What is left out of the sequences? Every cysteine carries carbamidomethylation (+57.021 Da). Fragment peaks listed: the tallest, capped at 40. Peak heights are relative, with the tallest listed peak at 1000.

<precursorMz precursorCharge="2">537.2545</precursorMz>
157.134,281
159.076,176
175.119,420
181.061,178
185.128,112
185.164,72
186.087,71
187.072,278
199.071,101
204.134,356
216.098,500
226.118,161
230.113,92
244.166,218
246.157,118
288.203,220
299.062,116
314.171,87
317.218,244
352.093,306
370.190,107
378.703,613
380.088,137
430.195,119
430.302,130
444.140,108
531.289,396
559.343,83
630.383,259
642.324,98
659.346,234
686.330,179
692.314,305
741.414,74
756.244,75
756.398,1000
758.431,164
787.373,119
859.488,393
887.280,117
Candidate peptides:
1) DAMPQGGEIR [secure]
Modifications: none; Calculated mass: 1072.4971 Da; Cleavages seen: 6 of 9; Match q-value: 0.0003; Source protein: histidine kinase (SPO2036, Q5LRT8); Organism: Ruegeria pomeroyi; Observed mass: 1072.494 Da
Fragment annotation:
157.134,281 [unknown]
159.076,176 [a2]
175.119,420 [y1]
181.061,178 [unknown]
185.128,112 [unknown]
185.164,72 [unknown]
186.087,71 [int QG]
187.072,278 [b2]
199.071,101 [unknown]
204.134,356 [unknown]
216.098,500 [unknown]
226.118,161 [int PQ]
230.113,92 [unknown]
244.166,218 [unknown]
246.157,118 [unknown]
288.203,220 [y2]
299.062,116 [unknown]
314.171,87 [unknown]
317.218,244 [unknown]
352.093,306 [unknown]
370.190,107 [y7-NH3 2+]
378.703,613 [y7 2+]
380.088,137 [unknown]
430.195,119 [unknown]
430.302,130 [unknown]
444.140,108 [unknown]
531.289,396 [y5]
559.343,83 [unknown]
630.383,259 [unknown]
642.324,98 [y6-NH3]
659.346,234 [y6]
686.330,179 [unknown]
692.314,305 [unknown]
741.414,74 [unknown]
756.244,75 [unknown]
756.398,1000 [y7]
758.431,164 [unknown]
787.373,119 [unknown]
859.488,393 [unknown]
887.280,117 [unknown]
Probable co-eluting peptide: SQTQAEILGK (2+, m/z 537.79): 204.134: y2; 216.098: b2; 317.218: y3; 430.302: y4; 559.343: y5; 630.383: y6; 859.488: y8

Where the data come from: The study covers Alteromonas macleodii and Ruegeria pomeroyi DSS-3. Proteins were digested with trypsin. Instrument: Orbitrap Fusion.